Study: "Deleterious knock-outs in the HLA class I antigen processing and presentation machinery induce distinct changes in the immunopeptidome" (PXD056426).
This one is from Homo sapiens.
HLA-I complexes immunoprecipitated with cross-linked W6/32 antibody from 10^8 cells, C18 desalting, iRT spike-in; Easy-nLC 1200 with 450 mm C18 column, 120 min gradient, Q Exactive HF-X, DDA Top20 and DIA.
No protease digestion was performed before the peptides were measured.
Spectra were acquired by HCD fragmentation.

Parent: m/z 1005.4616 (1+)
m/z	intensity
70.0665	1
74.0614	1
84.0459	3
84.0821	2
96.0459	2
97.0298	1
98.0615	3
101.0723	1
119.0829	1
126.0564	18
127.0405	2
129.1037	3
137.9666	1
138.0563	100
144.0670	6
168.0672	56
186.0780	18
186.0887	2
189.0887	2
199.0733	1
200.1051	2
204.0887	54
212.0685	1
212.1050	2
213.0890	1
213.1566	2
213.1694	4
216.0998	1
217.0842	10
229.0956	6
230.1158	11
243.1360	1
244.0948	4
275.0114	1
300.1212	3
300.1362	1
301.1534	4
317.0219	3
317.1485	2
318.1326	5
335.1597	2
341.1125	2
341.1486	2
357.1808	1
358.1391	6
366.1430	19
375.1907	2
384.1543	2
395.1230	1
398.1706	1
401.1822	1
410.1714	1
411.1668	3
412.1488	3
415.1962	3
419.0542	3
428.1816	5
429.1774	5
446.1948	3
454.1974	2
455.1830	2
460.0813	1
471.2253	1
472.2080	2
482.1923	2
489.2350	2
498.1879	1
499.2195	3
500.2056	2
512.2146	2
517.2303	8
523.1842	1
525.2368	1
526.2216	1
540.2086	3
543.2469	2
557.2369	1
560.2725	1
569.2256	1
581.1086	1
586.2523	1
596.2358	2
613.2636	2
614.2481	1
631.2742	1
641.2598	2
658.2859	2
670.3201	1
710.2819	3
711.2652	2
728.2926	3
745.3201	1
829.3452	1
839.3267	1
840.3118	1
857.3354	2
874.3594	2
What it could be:
1) SETQANNEL: 0.90
Formula: C39H64N12O19 | Theoretical neutral mass: 1004.4411 Da | Error: +13.2 ppm | Intensity explained: 15% | Backbone bonds with an ion: 7 of 8 | Protein: DNA polymerase delta subunit 3 (POLD3, Q15054) | Position in protein: 164-172
Labelled peaks:
  217.0842 b2+
  517.2303 b5+
  428.1816 b4-H2O+
  318.1326 b3+
  446.1948 b4+
  499.2195 b5-H2O+
  728.2926 b7-NH3+
  84.0459 immonium E-H2O
  489.2350 y4+
  543.2469 y5-NH3+
  472.2080 y4-NH3+
  857.3354 b8-NH3+
  500.2056 b5-NH3+
  375.1907 y3+
  613.2636 b6-H2O+
  189.0887 a2+
  874.3594 b8+
  631.2742 b6+
  614.2481 b6-NH3+
  560.2725 y5+
  471.2253 y4-H2O+
  101.0723 immonium Q
  74.0614 immonium T
  243.1360 y2-H2O+
  357.1808 y3-H2O+
  745.3201 b7+
  670.3201 y6-H2O+